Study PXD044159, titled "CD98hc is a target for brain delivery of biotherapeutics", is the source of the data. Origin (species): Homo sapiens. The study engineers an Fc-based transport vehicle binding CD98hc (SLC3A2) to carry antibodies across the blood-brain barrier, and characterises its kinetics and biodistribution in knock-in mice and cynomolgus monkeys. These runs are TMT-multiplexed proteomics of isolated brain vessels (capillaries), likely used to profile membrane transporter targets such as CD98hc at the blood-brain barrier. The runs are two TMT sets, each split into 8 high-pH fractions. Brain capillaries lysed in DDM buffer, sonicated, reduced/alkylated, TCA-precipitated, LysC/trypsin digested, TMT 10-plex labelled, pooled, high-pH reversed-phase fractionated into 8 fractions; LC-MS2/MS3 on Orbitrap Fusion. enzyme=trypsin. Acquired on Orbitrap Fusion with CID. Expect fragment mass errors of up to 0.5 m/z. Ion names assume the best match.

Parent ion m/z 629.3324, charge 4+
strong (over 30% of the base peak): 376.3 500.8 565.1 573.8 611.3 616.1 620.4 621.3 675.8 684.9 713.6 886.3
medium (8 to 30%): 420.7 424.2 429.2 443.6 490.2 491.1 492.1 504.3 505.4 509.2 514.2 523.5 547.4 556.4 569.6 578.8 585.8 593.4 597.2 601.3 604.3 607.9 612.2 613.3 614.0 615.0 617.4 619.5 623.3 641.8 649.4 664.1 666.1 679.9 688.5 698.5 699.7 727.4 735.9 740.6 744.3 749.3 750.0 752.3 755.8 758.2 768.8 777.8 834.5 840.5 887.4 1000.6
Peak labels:
376.3 y1
429.2 b7²⁺
490.2 y2
573.8 y8²⁺
578.8 b10²⁺
604.3 y3
679.9 y10²⁺
684.9 b12²⁺
744.3 y11²⁺
777.8 b14²⁺
834.5 b15²⁺
886.3 y14²⁺
Candidates:
#1 ELYLSHNGIEVIEGLENNNK(+229.16) (99%)
PTMs: a TMT 6/10/11-plex tag on K20; Elemental formula: C107[13C]4H177N28[15N]O37; Calculated monoisotopic mass: 2513.2965 Da; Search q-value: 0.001; Protein match: Protein phosphatase 1 regulatory subunit 7 (PPP1R7, Q15435); Location: 256-275; Protein's organism: Homo sapiens